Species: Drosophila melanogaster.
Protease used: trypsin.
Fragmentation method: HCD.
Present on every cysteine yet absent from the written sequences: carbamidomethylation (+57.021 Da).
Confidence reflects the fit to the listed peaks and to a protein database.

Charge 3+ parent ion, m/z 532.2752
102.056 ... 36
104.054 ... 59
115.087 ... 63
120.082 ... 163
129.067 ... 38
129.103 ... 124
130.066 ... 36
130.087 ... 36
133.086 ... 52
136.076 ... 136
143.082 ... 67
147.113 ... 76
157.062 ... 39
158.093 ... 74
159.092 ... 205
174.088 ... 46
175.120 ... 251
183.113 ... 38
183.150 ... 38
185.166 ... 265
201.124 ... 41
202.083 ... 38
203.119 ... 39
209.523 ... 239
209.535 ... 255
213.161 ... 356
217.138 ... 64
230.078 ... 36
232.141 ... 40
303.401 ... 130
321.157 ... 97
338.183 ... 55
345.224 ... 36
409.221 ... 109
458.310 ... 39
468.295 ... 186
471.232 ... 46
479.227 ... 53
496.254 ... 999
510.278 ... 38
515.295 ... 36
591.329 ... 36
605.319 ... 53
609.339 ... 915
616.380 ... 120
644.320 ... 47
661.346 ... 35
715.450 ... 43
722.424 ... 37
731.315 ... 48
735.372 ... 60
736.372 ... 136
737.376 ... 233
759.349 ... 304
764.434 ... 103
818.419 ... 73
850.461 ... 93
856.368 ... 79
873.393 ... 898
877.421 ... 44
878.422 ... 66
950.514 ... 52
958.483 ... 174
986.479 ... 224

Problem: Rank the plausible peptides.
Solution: AAMRDVDNIISAYR (prob. 0.99)

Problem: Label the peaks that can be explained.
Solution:
* 496.254 = y4
* 609.339 = y5
* 873.393 = b8
* 759.349 = b7
* 175.120 = y1
* 986.479 = b9
* 958.483 = a9
* 136.076 = Imm-Y
* 409.221 = y3
* 321.157 = y2-NH3
* 856.368 = b8-NH3
* 158.093 = y1-NH3
* 143.082 = b2
* 115.087 = a2
* 104.054 = Imm-M
* 338.183 = y2
* 479.227 = y4-NH3
* 644.320 = b6
* 201.124 = int. IS
* 202.083 = int. DN-CO
* 183.113 = int. IS-H2O
* 722.424 = y6
* 230.078 = int. DN
* 591.329 = y5-H2O
* 661.346 = y11++

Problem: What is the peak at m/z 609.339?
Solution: You are looking at y5 at m/z 609.339, which corresponds to the last 5 residues (ISAYR), charge 1+.

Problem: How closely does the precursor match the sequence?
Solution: That is an error of +6.5 ppm, since the calculated m/z is 532.2717.

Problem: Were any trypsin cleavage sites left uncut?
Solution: Yes, 1: after R4.